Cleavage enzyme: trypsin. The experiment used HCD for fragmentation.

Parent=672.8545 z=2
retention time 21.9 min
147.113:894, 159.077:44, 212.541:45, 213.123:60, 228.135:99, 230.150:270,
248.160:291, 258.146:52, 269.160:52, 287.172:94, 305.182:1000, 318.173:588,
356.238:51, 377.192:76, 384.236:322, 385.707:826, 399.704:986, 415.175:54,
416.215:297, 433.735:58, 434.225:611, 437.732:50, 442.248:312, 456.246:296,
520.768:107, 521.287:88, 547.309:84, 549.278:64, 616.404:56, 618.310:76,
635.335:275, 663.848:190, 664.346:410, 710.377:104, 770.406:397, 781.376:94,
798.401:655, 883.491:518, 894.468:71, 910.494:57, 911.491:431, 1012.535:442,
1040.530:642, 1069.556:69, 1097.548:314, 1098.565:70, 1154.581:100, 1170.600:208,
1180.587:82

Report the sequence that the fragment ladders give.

The precursor sits at m/z 672.8545 with charge 2+, so the neutral mass is 1343.694 Da.

y-ion series, C-terminus onward, starting at 19.018 (water plus a proton):
y1 147.113: +128.095 = K
y2 248.160: +101.047 = T
y3 305.182: +57.022 = G
y4 434.225: +129.043 = E
y5 547.309: +113.084 = L/I
y6 710.377: +163.068 = Y
From the final y ion to the full peptide (MH+): 634.32 = a gap (residues unknown)

b series, read from the N-terminus, starting from a proton (1.007):
b2 228.135: +227.128 = a gap that could be A + R, or L/I + N, or Q + V
b3 384.236: +156.101 = R
b5 635.335: +251.099 = a gap that could be H + N
b6 798.401: +163.066 = Y
b7 911.491: +113.090 = L/I
b8 1040.530: +129.039 = E
b9 1097.548: +57.018 = G
Last b ion to MH+ minus water: 229.14 = a gap that could be K + T

So far the sequence reads (227.128 Da)R(251.099 Da)YLEGTK, with masses in place of the unread parts. Mass does not tell L from I, so L stands for either.

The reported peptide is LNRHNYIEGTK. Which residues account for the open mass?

227.128 Da is LN, whose residues add up to 227.127.
251.099 Da is HN, whose residues add up to 251.102.
Whole peptide: calculated 1343.695 Da, measured 1343.694.

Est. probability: 99%
Assigned peaks: 147.113 y1; 159.077 internal GT; 228.135 b2; 230.150 y2-H2O; 248.160 y2; 287.172 y3-H2O; 305.182 y3; 318.173 b5^2; 356.238 a3; 384.236 b3; 399.704 b6^2; 415.175 internal HNY; 416.215 y4-H2O; 434.225 y4; 456.246 b7^2; 520.768 b8^2; 547.309 y5; 549.278 b9^2; 618.310 b5-NH3; 635.335 b5; 663.848 precursor-H2O^2; 664.346 precursor-NH3^2; 710.377 y6; 770.406 a6; 781.376 b6-NH3; 798.401 b6; 883.491 a7; 911.491 b7; 1012.535 a8; 1040.530 b8; 1069.556 a9; 1097.548 b9; 1180.587 b10-H2O